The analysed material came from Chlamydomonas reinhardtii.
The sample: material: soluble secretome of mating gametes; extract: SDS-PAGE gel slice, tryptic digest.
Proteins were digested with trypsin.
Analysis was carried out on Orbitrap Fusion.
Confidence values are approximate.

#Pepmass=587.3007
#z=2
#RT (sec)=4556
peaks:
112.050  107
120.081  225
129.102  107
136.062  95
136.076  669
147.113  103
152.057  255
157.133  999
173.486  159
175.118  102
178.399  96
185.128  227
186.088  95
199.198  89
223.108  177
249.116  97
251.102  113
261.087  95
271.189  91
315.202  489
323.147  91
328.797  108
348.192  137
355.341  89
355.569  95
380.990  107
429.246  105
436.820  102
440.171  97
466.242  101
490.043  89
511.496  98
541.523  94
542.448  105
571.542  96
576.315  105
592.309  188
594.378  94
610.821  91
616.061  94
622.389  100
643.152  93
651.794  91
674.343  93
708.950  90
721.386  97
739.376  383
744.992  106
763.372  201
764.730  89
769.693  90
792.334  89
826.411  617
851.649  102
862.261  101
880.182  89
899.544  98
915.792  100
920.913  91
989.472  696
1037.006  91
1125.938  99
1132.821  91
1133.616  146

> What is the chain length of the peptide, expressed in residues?
10 amino acid residues.

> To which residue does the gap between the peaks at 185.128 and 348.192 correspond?
Here the gap is 163.064, a match for tyrosine (Y) with its residue mass of 163.063.

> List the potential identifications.
- AIYSFYNPAK [99%]

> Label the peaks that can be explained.
120.08 -> immonium F, 129.10 -> y1-18, 136.08 -> immonium Y, 147.11 -> y1, 157.13 -> a2, 185.13 -> b2, 223.11 -> int. YS-28, 251.10 -> int. YS, 315.20 -> y3, 348.19 -> b3, 429.25 -> y4, 592.31 -> y5, 739.38 -> y6, 826.41 -> y7, 989.47 -> y8

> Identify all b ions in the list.
b2 and b3.

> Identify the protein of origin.
Hydroxyproline-rich cell wall protein (CHLRE_16g693600v5, A0A2K3CSD7), residues 176 to 185.

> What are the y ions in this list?
y1, y3, y4, y5, y6, y7 and y8.

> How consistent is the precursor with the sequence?
Against the calculated m/z of 587.3006, the error is +0.2 ppm.